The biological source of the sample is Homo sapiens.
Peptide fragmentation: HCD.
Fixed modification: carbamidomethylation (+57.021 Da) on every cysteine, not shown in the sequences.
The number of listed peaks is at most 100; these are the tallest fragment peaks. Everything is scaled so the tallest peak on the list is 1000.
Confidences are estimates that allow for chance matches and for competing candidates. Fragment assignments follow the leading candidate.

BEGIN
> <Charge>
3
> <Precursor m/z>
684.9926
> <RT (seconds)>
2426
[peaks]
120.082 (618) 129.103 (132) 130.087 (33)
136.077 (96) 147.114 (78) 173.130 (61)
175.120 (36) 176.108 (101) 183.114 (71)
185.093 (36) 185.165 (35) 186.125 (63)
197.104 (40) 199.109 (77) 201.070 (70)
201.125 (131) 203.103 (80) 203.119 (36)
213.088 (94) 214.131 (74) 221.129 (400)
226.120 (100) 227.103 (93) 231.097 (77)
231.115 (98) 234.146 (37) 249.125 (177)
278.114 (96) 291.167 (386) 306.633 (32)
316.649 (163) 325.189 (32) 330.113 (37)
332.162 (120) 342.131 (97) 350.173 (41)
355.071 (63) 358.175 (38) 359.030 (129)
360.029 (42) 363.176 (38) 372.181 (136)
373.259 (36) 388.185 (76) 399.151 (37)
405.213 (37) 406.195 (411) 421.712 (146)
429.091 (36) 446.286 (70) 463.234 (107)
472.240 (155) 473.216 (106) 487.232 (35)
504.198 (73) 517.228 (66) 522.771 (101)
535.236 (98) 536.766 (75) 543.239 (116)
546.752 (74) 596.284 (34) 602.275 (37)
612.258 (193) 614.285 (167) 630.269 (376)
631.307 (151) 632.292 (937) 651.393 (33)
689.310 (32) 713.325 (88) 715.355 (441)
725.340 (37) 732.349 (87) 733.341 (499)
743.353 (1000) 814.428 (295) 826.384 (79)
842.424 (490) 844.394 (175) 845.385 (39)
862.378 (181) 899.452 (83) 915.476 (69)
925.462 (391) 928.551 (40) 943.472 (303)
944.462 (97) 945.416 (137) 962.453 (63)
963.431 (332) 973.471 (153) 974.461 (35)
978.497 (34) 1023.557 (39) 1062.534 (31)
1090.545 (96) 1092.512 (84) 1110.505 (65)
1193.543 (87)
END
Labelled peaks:
mz,ion
147.11,y1 +K
234.15,y2 +S
291.17,y3 +G
406.20,y4 +N(deam)
535.24,y5 +E
632.29,y6 +P
316.65,y6(2+)
733.34,y7 +T
862.38,y8 +E
963.43,y9 +T
1110.51,y10 +F
543.24,b4
630.27,b5 +S
743.35,b6 +L
372.18,b6(2+)
842.42,b7 +V
421.71,b7(2+)
943.47,b8 +T
472.24,b8(2+)
1090.55,b9 +F
129.10,y1-H2O
130.09,y1-NH3
388.19,y4-H2O
517.23,y5-H2O
614.29,y6-H2O
945.42,y9-H2O
473.22,y9-H2O(2+)
546.75,y10-H2O(2+)
1193.54,y11-H2O
612.26,b5-H2O
306.63,b5-H2O(2+)
725.34,b6-H2O
363.18,b6-H2O(2+)
925.46,b8-H2O
463.23,b8-H2O(2+)
536.77,b9-H2O(2+)
602.28,a5
715.36,a6
814.43,a7
915.48,a8
173.13,int(SL-CO)
183.11,int(SL-H2O)
199.11,int(TP)
201.13,int(SL)
203.10,int(TE-CO)
213.09,int(TE-H2O)
221.13,int(TF-CO)
227.10,int(PE)
231.10,int(TE)
231.12,int(TF-H2O)
249.13,int(TF)
332.16,int(TFT-H2O)
342.13,int(PEN(deam))
350.17,int(TFT)
399.15,int(PEN(deam)G)
120.08,imm. F
Proposed peptides:
1. RPCESLVTFTETPEN(deam)GSK (prob. 99%)
Modifications: deamidation on N15
Chemical formula: C86H137N23O33S
Monoisotopic mass: 2051.9470 Da
Bonds covered: 14 of 17
Source protein: T-cell surface protein tactile (CD96, P40200)
Protein positions: 83-100
Order not shown by the fragments: R1-E4